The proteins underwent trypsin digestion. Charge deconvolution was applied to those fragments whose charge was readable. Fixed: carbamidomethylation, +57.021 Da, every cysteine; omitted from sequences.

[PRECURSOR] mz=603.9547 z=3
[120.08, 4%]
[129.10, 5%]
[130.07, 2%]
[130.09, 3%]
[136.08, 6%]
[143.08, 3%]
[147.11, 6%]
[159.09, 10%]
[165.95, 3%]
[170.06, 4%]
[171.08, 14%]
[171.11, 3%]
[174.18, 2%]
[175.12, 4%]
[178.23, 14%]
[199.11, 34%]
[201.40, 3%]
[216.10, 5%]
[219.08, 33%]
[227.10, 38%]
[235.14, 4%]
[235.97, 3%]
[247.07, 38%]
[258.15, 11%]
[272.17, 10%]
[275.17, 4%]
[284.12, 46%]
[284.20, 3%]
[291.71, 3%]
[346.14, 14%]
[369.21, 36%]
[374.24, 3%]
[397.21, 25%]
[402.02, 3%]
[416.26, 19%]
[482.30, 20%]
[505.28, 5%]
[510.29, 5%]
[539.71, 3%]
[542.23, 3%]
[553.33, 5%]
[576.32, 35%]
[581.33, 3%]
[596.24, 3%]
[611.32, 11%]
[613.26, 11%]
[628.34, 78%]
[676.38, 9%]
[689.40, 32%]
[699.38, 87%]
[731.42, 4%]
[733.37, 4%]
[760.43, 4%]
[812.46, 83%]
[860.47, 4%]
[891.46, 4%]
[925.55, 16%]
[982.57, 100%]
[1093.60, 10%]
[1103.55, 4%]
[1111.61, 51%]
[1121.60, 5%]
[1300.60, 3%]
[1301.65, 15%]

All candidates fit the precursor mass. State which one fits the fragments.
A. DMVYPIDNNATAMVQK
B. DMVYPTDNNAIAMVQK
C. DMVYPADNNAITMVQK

B, which is DMVYPTDNNAIAMVQK. Counting the matched b and y ions gives 8 for A, 11 for B and 7 for C.

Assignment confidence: secure
Peak labels: 247.07 b(2); 576.32 y(5); 219.08 a(2); 689.40 y(6); 1301.65 y(12); 346.14 b(3); 258.15 y(2)-17; 613.26 internal-PTDNNA; 147.11 y(1); 136.08 immonium Y; 129.10 y(1)-18; 505.28 y(4); 275.17 y(2); 1103.55 y(10); 760.43 y(7); 374.24 y(3); 130.09 y(1)-17